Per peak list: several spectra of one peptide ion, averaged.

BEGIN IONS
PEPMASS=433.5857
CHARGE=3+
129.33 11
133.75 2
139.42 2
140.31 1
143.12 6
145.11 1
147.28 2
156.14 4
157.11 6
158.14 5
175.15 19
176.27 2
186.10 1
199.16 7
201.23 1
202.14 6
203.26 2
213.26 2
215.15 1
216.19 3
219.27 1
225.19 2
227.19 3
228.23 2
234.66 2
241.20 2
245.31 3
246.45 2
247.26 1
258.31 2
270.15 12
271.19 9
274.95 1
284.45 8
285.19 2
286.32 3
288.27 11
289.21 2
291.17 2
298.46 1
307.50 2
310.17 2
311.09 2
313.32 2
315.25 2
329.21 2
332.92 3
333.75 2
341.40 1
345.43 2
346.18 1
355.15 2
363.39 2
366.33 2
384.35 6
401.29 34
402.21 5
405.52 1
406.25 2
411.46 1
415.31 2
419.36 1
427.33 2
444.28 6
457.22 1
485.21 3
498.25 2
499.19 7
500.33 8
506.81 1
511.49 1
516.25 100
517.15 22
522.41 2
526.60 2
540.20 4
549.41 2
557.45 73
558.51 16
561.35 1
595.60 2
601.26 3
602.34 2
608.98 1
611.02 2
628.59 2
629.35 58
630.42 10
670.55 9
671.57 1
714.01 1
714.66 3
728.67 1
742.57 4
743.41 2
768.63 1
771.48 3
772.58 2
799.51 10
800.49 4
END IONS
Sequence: REDDLLGVLLR (0.99)
PTMs: none
Bonds covered: 8 of 10
Peak identities:
mz,ion
175.15,y1
288.27,y2
401.29,y3
500.33,y4
557.45,y5
670.55,y6
286.32,b2
516.25,b4
629.35,b5
315.25,b5++
742.57,b6
799.51,b7
499.19,b4-NH3
258.31,a2
270.15,y2-H2O or y5-H2O++
402.21,y3 isotope
517.15,b4 isotope
558.51,y5 isotope
630.42,b5 isotope
671.57,y6 isotope
743.41,b6 isotope
800.49,b7 isotope

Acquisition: The analysed material came from Zea mays. Fragmentation by HCD. Fragment tolerance: 0.5 m/z.